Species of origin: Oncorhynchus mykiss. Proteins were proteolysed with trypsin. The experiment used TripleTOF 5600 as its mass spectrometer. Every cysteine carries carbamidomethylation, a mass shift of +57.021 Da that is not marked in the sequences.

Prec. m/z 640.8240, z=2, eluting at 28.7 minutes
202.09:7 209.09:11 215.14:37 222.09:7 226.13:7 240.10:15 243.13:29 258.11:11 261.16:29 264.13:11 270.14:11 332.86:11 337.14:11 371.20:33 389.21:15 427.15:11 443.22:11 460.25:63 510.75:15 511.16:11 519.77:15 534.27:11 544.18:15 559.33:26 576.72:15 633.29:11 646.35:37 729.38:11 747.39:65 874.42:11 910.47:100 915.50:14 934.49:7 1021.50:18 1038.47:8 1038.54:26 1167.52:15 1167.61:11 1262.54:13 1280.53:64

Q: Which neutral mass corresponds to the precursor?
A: Applying (m/z − 1.00728) × 2 yields 1279.633 Da.

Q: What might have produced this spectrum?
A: LEQYTSVAQNK
ID confidence: confident

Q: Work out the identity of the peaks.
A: 215.14 [a2] | 240.10 [int. EQ-H2O] | 243.13 [b2] | 258.11 [int. EQ] | 371.20 [y3-H2O] | 389.21 [y3] | 443.22 [y4-NH3] | 460.25 [y4] | 510.75 [y9-H2O^2] | 519.77 [y9^2] | 559.33 [y5] | 646.35 [y6] | 729.38 [y7-H2O] | 747.39 [y7] | 874.42 [b8-H2O] | 910.47 [y8] | 1021.50 [y9-NH3] | 1038.54 [y9]

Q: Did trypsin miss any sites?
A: Missed sites: 0.

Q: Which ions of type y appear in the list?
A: y3, y4, y5, y6, y7, y8 and y9.